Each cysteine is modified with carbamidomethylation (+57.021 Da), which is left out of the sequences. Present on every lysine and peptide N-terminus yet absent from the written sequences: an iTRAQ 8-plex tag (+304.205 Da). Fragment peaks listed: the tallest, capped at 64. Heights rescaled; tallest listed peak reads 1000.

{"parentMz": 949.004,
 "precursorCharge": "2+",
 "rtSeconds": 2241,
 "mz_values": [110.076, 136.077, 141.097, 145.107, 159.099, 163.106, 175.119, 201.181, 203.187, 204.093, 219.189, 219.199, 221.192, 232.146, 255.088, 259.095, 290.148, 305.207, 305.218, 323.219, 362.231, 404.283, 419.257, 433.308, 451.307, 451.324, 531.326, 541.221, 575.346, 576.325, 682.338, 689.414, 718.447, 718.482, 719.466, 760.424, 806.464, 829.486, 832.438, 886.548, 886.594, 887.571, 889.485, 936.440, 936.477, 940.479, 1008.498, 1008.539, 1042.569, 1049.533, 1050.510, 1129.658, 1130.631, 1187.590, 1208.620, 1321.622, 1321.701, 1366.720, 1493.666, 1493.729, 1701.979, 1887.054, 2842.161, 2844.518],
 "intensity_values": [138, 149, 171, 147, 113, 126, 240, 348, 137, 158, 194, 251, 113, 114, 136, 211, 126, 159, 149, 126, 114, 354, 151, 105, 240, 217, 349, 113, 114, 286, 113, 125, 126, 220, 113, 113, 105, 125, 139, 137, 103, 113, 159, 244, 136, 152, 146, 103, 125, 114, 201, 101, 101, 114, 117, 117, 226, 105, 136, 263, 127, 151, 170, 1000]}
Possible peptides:
* VGDLAEGASFDSLVGR (prob. 90%)
Mods: only the fixed ones | Calculated mass: 1895.9896 Da | Matched intensity: 20% | Bonds covered: 6 of 15 | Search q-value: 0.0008 | Protein match: ENT domain-containing protein (Ahy_B08g089718, A0A444XYN4) | Residues: 223-238 | Taxon: Arachis hypogaea | Order not shown by the fragments: G2-D3, A5-E6, G7-D11, S12-G15
Peaks accounted for: y_1 175.119 | b_1 404.283 | a_2 433.308 | y_5 531.326 | b_3 576.325 | b_4 689.414 | b_6 889.485 | prec-NH3^2 940.479 | y_10 1008.498 | y_15 1493.729

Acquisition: Biological source: Arachis hypogaea. The sample: run type: fraction series; material: shell; extract: high-pH reversed-phase peptide fraction; itraq channels: mixed treatment conditions. The proteins underwent trypsin digestion. Source instrument: TripleTOF 5600.